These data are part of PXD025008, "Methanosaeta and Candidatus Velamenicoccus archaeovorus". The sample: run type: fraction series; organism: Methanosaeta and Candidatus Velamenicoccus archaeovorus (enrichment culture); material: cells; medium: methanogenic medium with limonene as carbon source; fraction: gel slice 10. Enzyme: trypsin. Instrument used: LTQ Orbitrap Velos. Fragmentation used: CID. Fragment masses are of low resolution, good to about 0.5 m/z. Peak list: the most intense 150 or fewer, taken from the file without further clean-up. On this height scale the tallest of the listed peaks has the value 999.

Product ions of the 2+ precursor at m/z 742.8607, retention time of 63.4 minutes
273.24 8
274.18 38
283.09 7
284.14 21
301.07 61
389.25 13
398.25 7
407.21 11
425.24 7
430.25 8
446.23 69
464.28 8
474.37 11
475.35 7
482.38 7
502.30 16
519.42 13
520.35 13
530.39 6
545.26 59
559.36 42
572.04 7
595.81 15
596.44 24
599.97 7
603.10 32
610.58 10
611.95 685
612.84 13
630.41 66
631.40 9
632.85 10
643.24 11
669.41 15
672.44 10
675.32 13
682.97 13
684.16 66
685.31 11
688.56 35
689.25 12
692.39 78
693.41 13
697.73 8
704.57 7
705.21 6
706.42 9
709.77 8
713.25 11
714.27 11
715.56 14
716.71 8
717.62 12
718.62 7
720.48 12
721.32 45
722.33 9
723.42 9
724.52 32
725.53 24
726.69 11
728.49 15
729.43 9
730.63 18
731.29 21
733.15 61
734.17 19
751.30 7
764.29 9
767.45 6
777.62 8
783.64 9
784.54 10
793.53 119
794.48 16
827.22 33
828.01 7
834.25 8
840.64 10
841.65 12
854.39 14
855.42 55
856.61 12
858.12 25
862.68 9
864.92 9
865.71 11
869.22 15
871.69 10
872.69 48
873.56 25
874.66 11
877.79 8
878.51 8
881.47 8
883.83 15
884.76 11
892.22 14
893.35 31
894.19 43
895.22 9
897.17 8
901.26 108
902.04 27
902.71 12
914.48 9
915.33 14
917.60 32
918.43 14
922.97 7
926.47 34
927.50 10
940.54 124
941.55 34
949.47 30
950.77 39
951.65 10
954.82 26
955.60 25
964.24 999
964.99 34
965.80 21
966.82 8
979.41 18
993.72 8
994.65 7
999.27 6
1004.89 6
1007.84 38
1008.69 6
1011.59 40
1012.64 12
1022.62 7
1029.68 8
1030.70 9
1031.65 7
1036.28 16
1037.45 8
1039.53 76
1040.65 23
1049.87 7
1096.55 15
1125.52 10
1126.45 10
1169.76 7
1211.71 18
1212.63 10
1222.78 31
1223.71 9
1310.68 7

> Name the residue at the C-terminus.
R = arginine.

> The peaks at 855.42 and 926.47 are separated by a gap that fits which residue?
The residue matching the gap of 71.05 is alanine (A), residue mass 71.04.

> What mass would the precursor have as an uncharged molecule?
1483.707 Da = 2 × (m/z − 1.00728).

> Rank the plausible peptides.
1) FDPNAFYAIGDVR: 99%

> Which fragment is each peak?
ion	m/z
y_2	274.18
y_5	559.36
y_6	630.41
y_7	793.53
y_8	940.54
y_11	1222.78
y_11++	611.95
b_5	545.26
b_6	692.39
b_7	855.42
b_8	926.47
b_9	1039.53
y_6 M+1	631.40
b_6 M+1	693.41
y_7 M+1	794.48
b_7 M+1	856.61
b_8 M+1	927.50
y_8 M+1	941.55
b_9 M+1	1040.65
y_11 M+1	1223.71

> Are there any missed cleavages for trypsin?
It has none.

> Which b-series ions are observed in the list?
b5, b6, b7, b8 and b9.

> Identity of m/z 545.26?
The ion observed at m/z 545.26 is b_5. It represents the first 5 residues (FDPNA), charge 1+.